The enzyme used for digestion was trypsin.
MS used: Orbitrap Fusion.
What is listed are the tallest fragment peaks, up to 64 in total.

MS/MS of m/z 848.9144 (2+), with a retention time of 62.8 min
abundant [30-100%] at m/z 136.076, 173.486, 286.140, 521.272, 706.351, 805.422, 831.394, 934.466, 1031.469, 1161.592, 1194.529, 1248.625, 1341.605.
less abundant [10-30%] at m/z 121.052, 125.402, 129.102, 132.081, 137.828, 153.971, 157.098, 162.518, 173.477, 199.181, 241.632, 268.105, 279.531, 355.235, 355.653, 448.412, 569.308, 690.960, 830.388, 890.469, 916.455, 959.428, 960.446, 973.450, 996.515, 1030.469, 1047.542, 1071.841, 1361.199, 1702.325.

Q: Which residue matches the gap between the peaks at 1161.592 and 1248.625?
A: Here the gap is 87.033, a match for serine (S) with its residue mass of 87.032.

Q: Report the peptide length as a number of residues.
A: 15 residues.

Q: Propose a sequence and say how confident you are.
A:
  VGEYSNLEVNASWTK 0.99

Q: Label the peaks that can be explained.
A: 129.102 [a(2)], 136.076 [Imm-Y], 157.098 [b(2)], 286.140 [b(3)], 521.272 [y(4)], 706.351 [y(6)], 805.422 [y(7)], 916.455 [y(8)-H2O], 934.466 [y(8)], 1047.542 [y(9)], 1161.592 [y(10)], 1248.625 [y(11)]

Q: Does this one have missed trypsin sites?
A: No, none.

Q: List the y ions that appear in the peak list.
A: y4, y6, y7, y8, y9, y10 and y11.